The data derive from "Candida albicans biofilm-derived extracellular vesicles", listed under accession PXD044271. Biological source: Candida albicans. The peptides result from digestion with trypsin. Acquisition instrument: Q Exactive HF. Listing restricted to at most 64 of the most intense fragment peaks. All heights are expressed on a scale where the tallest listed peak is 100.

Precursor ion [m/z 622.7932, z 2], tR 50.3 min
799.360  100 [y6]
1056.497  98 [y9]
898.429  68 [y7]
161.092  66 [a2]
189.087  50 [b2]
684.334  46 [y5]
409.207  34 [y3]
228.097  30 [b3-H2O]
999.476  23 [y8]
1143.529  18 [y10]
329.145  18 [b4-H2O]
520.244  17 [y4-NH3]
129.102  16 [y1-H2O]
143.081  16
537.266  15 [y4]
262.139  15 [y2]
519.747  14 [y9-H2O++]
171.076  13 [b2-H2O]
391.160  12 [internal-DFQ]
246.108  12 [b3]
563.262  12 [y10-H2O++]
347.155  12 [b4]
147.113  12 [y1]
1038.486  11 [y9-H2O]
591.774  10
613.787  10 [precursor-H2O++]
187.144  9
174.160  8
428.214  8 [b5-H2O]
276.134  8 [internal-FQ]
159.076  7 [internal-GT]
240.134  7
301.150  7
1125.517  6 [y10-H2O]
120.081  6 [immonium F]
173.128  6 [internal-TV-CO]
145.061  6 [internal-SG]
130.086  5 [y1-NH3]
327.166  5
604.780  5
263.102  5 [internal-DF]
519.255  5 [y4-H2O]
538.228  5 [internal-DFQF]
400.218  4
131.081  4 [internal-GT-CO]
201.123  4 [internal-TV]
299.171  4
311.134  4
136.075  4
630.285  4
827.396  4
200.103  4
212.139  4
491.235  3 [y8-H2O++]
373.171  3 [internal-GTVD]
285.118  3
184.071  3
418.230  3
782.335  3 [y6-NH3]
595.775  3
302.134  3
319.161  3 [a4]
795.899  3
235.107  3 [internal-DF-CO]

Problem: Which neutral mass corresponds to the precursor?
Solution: From (m/z − 1.00728) × 2 we get 1243.572 Da.

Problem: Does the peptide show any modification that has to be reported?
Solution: No modification to report.

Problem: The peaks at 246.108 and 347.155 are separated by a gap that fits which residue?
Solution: gap=101.047; residue=threonine (T); residue mass=101.048

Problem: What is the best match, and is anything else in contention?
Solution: TSGTVDFQFDK (prob. 0.99)

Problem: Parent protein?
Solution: Secreted aspartic protease 6 (SAP6, Q5AC08), residues 334 to 344.

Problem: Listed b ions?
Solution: b2, b3 and b4.